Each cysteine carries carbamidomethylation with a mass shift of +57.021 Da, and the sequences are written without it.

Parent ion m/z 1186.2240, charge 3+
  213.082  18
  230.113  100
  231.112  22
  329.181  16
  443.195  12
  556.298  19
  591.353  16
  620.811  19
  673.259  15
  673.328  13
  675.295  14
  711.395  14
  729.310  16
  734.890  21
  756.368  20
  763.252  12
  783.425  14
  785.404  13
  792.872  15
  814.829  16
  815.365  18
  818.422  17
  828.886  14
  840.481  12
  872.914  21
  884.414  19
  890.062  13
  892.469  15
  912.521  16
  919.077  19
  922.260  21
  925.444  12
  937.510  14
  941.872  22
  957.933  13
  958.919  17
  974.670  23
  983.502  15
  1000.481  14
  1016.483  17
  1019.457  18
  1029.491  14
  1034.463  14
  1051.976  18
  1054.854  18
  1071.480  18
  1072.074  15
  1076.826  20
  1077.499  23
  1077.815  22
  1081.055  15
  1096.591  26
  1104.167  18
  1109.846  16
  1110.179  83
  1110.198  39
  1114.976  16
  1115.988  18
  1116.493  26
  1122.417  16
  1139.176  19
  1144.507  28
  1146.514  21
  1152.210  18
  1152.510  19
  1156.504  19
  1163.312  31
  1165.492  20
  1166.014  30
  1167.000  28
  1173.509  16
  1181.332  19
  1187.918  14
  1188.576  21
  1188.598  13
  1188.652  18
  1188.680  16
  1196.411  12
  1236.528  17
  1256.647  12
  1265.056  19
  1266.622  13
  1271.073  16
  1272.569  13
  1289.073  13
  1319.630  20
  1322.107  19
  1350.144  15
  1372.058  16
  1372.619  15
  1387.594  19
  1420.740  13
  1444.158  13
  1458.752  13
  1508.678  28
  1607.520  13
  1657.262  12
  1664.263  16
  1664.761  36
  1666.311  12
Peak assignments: {"329.181": "y(3)+", "785.404": "y(7)+", "1109.846": "y(29)+++", "230.113": "b(2)+", "983.502": "b(8)+", "1096.591": "b(9)+", "957.933": "b(16)++", "1114.976": "b(19)++", "1165.492": "b(20)++", "1664.263": "b(29)++", "1000.481": "y(9)-NH3+", "884.414": "b(15)-H2O++", "1156.504": "b(20)-H2O++", "1664.761": "b(29)++ M+1"}
Best match: QTRPVQSWLCDPDAMEQGETPLTMLQSQVPN [favoured]

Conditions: The origin of the sample is Homo sapiens. Proteomic and phosphoproteomic profiling of esophagogastric junction adenocarcinoma tumors and paired normal adjacent tissues from patients. The design supports tumor versus normal adjacent tissue comparisons and comparison of proteomic subtypes among tumors. Digestion enzyme: trypsin. MS instrument: autoflex.